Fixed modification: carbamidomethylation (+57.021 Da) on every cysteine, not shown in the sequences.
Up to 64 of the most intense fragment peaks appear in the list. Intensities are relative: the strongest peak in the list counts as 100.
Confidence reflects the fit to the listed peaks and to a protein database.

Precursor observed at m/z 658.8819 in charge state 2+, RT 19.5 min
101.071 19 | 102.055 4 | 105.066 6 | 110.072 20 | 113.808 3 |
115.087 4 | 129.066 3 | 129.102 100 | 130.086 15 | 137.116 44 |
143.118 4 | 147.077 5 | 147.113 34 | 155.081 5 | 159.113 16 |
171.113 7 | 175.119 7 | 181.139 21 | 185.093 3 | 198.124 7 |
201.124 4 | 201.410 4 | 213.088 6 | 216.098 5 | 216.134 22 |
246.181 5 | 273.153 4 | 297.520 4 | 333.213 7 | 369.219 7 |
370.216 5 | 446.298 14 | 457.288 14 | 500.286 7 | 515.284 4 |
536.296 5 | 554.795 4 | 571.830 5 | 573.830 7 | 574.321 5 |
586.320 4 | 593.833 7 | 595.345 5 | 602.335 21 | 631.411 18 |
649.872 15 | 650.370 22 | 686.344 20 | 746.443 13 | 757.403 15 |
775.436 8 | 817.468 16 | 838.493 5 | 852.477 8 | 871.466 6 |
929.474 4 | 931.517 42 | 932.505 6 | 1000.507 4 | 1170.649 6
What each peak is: 147.113: y1 +K, 246.181: y2 +V, 333.213: y3 +S, 446.298: y4 +L, 631.411: y6 +GK, 746.443: y7 +D, 817.468: y8 +A, 931.517: y9 +N, 573.830: y11++ +SK, 602.335: y12++ +G, 171.113: b2 +LG, 500.286: b5 +SKN, 686.344: b7 +AD, 871.466: b9 +GK, 536.296: b11++ +LS, 1170.649: b12 +V, 129.102: y1-H2O, 130.086: y1-NH3, 593.833: y12-NH3++, 369.219: b4-NH3, 143.118: a2, 649.872: precursor-H2O++, 650.370: precursor-NH3++, 198.124: internal-SK-H2O, 201.124: internal-LS, 216.134: internal-SK
Proposed peptides:
1) LGSKNADGKLSVK, very high, 99%
Modifications: none
Elemental formula: C56H101N17O19
Intensity explained: 61%
Cleavages seen: 10 of 12
Protein match: Costars family protein ABRACL (ABRACL, Q9P1F3)
Position in protein: 17-29
Taxon: Homo sapiens
Measured neutral mass: 1315.749 Da
Residues whose order the peaks leave open: S3-K4, G8-K9

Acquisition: The sample was prepared from Homo sapiens. Recorded for this sample: strain: MCF-7; material: cell lysate; method: SILAC, Q Exactive; silac pair: MCF-7 vs MCF-7 control. Digestion enzyme: trypsin. Fragmentation: HCD.